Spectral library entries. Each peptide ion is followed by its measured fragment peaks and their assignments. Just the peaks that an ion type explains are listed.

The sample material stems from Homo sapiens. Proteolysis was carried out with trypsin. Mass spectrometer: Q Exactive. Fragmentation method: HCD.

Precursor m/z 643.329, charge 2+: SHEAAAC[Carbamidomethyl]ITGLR
102.056	4	Imm-E
110.073	15	Imm-H
133.044	2	Imm-C(cam)
159.077	5	internal TG
175.121	15	y(1)
197.105	16	a(2)
207.090	4	b(2)-H2O
225.101	100	b(2)
267.112	6	internal HE
336.135	6	b(3)-H2O
345.228	3	y(3)
354.145	40	b(3)
425.181	13	b(4)
446.272	5	y(4)
496.219	10	b(5)
599.809	14	y(11) 2+
719.394	11	y(6)
790.431	24	y(7)
861.470	26	y(8)
915.479	3	y(9)-NH3
932.510	51	y(9)
1043.543	6	y(10)-H2O
1044.529	3	y(10)-NH3
1061.553	69	y(10)
Certainty: 99%

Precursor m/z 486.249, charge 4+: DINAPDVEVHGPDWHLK
147.115	12	y(1)
159.094	6	Imm-W
201.126	100	a(2)
229.121	17	b(2)
260.201	9	y(2)
343.164	7	b(3)
414.200	4	b(4)
495.252	10	y(8) 2+
510.261	18	y(13) 3+
540.268	5	internal PDVEV
544.795	4	y(9) 2+
583.337	9	y(4)
609.309	6	y(10) 2+
658.835	5	y(11) 2+
677.332	5	internal PDVEVH
716.362	16	y(12) 2+
764.896	14	y(13) 2+
795.419	7	y(6)
852.443	23	y(7)
989.521	13	y(8)
Certainty: 99%